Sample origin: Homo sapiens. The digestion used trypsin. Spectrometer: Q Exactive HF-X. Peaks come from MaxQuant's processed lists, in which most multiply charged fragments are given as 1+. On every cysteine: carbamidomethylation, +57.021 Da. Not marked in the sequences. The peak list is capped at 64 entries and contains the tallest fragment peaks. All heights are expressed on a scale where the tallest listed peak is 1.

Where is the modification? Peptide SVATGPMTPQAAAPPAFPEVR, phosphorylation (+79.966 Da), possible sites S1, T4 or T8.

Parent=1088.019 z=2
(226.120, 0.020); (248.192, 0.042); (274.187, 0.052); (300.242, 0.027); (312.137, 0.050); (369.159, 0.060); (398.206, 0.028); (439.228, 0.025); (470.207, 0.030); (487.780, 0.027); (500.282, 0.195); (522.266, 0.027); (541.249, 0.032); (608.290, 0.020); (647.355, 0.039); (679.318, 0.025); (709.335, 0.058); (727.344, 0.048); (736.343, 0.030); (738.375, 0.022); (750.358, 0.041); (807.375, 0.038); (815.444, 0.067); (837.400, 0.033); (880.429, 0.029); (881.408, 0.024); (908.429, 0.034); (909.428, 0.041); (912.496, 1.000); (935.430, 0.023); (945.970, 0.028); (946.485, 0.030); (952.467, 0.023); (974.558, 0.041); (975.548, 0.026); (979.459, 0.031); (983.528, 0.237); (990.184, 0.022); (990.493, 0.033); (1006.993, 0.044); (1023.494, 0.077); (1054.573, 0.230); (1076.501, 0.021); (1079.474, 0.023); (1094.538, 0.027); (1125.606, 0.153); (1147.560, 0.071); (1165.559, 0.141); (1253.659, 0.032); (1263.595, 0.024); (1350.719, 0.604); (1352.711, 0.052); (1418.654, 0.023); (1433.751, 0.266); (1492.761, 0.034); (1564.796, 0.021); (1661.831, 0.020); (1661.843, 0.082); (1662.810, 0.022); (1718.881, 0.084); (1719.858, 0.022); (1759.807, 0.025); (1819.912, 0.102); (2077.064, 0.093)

Modification at T8 explains y16^2+ at 880.429 and y16 at 1759.807; modification at T4 does not. Judged by y16^2+ at 880.429 and y16 at 1759.807, the fit is to T8 and not to S1. Result: site T8, SVATGPMT(+79.97)PQAAAPPAFPEVR.

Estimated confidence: 0.99
Identified fragments: 912.496: y8 | 1350.719: y13 | 1433.751: y14-98 | 983.528: y9 | 1054.573: y10 | 500.282: y4 | 1125.606: y11 | 1165.559: b13-98 | 1819.912: y18-98 | 1718.881: y17-98 | 1661.843: y16-98 | 1023.494: b11-98 | 815.444: y7 | 274.187: y2 | 727.344: b8-98 | 647.355: y5 | 1253.659: y12 | 880.429: y16^2+ | 398.206: b5-18 | 945.970: y19-98^2+ | 1094.538: b12-98 | 1759.807: y16 | 439.228: int. PQAAA | 952.467: b10-98 | 1564.796: y15-98 | 226.120: int. PQ